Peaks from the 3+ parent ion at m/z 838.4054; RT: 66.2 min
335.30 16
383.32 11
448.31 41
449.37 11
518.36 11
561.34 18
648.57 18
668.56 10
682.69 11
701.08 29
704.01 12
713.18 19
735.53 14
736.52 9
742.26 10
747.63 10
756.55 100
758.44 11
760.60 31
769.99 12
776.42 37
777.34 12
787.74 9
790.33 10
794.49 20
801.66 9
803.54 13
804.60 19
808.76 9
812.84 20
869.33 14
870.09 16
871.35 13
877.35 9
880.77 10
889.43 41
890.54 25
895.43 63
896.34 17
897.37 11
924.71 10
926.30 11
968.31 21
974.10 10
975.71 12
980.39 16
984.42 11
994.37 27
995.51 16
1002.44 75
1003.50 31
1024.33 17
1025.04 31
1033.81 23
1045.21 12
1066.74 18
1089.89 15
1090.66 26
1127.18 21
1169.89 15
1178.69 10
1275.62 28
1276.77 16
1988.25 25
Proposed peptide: FGEDDVIIISGTSNAVC(+57.02)SSIIC(+57.02)R
Match confidence: 0.99
Elemental formula: C105H173N29O38S2
Calculated monoisotopic mass: 2512.1938 Da
Precursor mass error: +0.2 ppm
Matched intensity: 62%
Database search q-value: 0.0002
Protein: T-complex protein 1 subunit alpha (TCDM_02683, V5B5Q0)
Protein positions: 360-382
Observed mass: 2512.194 Da
Labelled peaks:
y2 335.30
y3 448.31
y3 iso1 449.37
y4 561.34
y5 648.57
y13-18^2 704.01
y13^2 713.18
y6 735.53
y14^2 756.55
b7-18 758.44
b15^2 760.60
b7 776.42
b7 iso1 777.34
y15^2 812.84
y16^2 869.33
b8-18 871.35
y7-18 877.35
b8 889.43
b8 iso1 890.54
y7 895.43
y7 iso1 896.34
b18-18^2 924.71
y17^2 926.30
y18^2 975.71
b9-18 984.42
y8 994.37
y8 iso1 995.51
b9 1002.44
b9 iso1 1003.50
b20^2 1033.81
y20^2 1090.66
b22^2 1169.89

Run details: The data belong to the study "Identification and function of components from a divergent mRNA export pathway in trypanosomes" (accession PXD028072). The sample material stems from Trypanosoma cruzi Dm28c. Sample details: strain: Dm28c; genotype: wild type. Proteolysis was carried out with trypsin. Acquisition was done on LTQ Orbitrap XL ETD. MS2 resolution: low (0.5 m/z tolerance).